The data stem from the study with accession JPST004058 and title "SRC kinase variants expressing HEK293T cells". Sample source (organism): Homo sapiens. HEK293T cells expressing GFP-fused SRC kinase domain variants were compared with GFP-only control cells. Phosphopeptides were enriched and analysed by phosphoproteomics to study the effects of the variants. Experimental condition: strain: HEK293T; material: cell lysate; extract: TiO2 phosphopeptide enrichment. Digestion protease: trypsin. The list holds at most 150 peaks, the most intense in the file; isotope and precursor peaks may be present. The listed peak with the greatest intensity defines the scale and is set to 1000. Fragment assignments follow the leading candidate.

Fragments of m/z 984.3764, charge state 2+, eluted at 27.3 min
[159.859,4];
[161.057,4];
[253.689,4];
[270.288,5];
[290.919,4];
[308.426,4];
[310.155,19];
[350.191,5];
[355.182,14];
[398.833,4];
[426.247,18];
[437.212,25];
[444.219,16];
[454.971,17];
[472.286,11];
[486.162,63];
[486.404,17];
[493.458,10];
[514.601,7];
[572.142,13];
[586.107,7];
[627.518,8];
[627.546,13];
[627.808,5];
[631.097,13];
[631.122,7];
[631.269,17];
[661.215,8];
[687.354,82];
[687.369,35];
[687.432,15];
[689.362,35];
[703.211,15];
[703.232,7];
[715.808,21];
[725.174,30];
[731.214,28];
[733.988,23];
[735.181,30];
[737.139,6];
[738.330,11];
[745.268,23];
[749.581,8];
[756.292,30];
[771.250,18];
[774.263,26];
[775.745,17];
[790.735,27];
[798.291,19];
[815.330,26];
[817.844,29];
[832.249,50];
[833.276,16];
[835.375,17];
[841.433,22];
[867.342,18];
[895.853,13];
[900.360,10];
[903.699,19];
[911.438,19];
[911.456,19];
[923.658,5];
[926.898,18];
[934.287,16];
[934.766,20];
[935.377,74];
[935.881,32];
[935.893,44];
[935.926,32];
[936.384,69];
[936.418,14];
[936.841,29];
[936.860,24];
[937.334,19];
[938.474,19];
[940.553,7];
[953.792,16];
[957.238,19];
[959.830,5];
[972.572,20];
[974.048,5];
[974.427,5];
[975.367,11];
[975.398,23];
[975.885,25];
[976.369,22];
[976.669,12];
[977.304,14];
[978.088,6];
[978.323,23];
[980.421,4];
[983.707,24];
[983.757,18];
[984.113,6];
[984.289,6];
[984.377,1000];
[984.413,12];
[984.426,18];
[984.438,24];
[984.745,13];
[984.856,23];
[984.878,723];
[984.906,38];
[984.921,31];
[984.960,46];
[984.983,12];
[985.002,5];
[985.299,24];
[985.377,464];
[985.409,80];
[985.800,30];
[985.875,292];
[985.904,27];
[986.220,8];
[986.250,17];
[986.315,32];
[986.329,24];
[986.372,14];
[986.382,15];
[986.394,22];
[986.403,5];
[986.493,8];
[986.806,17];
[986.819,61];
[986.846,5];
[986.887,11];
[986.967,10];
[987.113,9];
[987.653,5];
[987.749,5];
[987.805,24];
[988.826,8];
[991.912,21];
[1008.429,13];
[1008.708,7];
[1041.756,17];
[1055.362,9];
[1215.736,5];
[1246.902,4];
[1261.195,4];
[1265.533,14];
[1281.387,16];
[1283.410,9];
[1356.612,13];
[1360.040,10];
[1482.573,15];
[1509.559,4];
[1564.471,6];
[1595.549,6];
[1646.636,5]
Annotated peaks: [(687.354, "b6"), (935.377, "p-H3PO4^2+"), (936.384, "p-H3PO4^2+ 2nd isotope"), (486.162, "y4"), (832.249, "y7"), (935.881, "p-H3PO4^2+ isotope"), (817.844, "b15-H3PO4^2+"), (841.433, "b8"), (798.291, "y14^2+"), (1281.387, "y11"), (444.219, "b4"), (703.211, "y6"), (1482.573, "b13"), (1265.533, "b11"), (355.182, "b3-H2O"), (1008.429, "b9"), (975.367, "p-H2O^2+"), (1595.549, "y14")]
Putative peptide: WSVASRPGS[Phospho]QEGC[Carbamidomethyl]YSGC[Carbamidomethyl]
Match confidence: very strong
Modified residues: phosphorylation on S9, carbamidomethylation on C13 and carbamidomethylation on C17; Precursor mass error: +2.2 ppm; Explained intensity: 11%; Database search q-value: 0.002; Residues the ladder does not order: W1-V3, S5-R6, P7-G8, G12-C13, Y14-C17